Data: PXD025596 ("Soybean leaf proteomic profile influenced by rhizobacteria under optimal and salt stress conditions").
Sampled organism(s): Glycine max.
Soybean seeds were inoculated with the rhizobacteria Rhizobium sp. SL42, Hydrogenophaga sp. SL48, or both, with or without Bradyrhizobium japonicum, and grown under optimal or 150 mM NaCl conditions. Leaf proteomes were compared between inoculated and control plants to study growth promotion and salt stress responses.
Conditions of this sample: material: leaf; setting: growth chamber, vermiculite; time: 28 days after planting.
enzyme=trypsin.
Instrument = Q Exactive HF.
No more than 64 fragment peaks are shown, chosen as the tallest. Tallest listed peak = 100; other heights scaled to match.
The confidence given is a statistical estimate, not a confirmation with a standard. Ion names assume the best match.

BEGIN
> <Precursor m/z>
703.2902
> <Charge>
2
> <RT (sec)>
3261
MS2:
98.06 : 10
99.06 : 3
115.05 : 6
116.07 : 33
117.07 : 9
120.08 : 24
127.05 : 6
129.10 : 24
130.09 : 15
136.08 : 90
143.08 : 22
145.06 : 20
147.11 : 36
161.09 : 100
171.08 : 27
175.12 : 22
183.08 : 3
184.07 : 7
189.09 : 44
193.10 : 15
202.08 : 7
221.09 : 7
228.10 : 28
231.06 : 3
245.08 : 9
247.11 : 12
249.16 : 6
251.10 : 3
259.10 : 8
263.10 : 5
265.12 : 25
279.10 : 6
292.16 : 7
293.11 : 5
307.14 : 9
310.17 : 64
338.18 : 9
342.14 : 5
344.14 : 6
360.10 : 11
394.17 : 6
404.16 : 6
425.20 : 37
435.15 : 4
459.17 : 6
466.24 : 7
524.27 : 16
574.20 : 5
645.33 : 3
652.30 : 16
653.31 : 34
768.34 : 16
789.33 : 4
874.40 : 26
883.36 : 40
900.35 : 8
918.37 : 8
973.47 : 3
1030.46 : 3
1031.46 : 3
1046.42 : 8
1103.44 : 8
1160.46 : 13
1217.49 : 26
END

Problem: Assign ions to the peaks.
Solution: GG internal at 115.05; SG-CO internal at 117.07; SG-H2O internal at 127.05; y1-H2O at 129.10; y1-NH3 at 130.09; imm Y at 136.08; SG internal at 145.06; y1 at 147.11; a2 at 161.09; b2-H2O at 171.08; SGG-H2O internal at 184.07; b2 at 189.09; GY-CO internal at 193.10; SGG internal at 202.08; GY internal at 221.09; b3-H2O at 228.10; DD internal at 231.06; DE internal at 245.08; YD-CO internal at 251.10; SGGG internal at 259.10; YD internal at 279.10; y2-H2O at 292.16; y2 at 310.17; b5-H2O at 342.14; DEV internal at 344.14; DDE internal at 360.10; y3 at 425.20; DDEV internal at 459.17; y4 at 524.27; y5 at 653.31; y6 at 768.34; y7 at 883.36; y8 at 1046.42; y9 at 1103.44; y10 at 1160.46; y11 at 1217.49

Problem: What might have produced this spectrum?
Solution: TSGGGYDDEVDYK (prob. 99%)